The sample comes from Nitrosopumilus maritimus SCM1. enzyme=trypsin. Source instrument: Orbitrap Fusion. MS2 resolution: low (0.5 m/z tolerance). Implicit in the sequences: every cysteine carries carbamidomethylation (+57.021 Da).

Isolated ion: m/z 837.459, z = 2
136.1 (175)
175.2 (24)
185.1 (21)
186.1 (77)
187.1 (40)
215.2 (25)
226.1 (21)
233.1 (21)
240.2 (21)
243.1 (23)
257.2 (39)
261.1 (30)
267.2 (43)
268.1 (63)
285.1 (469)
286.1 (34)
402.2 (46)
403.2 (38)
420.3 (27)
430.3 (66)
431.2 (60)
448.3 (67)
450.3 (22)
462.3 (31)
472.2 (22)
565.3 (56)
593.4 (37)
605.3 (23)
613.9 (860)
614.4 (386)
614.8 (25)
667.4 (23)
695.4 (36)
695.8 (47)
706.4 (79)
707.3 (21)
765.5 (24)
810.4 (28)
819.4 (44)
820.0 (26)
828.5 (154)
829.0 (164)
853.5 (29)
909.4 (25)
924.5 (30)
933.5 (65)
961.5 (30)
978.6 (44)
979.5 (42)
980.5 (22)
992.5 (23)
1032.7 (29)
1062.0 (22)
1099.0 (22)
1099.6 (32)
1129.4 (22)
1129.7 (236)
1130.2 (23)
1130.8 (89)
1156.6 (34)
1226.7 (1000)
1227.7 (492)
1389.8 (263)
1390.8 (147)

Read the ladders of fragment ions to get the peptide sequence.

Taking the precursor at m/z 837.459 with its charge of 2+, we get a neutral mass of 1672.903 Da.

y ladder from the C-terminus, baseline water + proton = 19.018:
y1 175.2: +156.2 = R
y ion 462.3: +287.1 = a gap (could be M + R, or T + W, in either order)
y ion 593.4: +131.1 = M
y ion 706.4: +113.0 = L/I
y ion 819.4: +113.0 = L/I
y ion 933.5: +114.1 = N
y ion 1032.7: +99.2 = V
y ion 1129.7: +97.0 = P
y ion 1226.7: +97.0 = P
y ion 1389.8: +163.1 = Y
MH+ minus the last y ion: 284.1 = a gap (could be F + H, or H + M(+15.99), or K/Q + R, in either order)

b ions: N-terminus first, starting mass one proton (1.007):
b2 186.1: +185.1 = a gap (could be A + N, or G + K/Q, in either order)
b3 285.1: +99.0 = V
b4 448.3: +163.2 = Y

These steps get as far as <gap 185.1>VYPPVNLLM<gap 287.1>R, leaving the gaps open. Read L as L or I.

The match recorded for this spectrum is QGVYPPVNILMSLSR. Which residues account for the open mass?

Gap 185.1 -> QG (185.080)
Gap 287.1 -> SLS (287.148)
Calculated mass 1672.897 Da; observed 1672.903 Da.

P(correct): 0.99
Matched peaks:
175.2	y1
462.3	y4
593.4	y5
706.4	y6
819.4	y7
933.5	y8
1032.7	y9
1129.7	y10
1226.7	y11
613.9	y11^2+
1389.8	y12
695.4	y12^2+
186.1	b2
285.1	b3
448.3	b4
267.2	b3-H2O
268.1	b3-NH3
430.3	b4-H2O
257.2	a3
420.3	a4
828.5	precursor-H2O^2+
136.1	Y immonium
707.3	y6 13C
1227.7	y11 13C
1390.8	y12 13C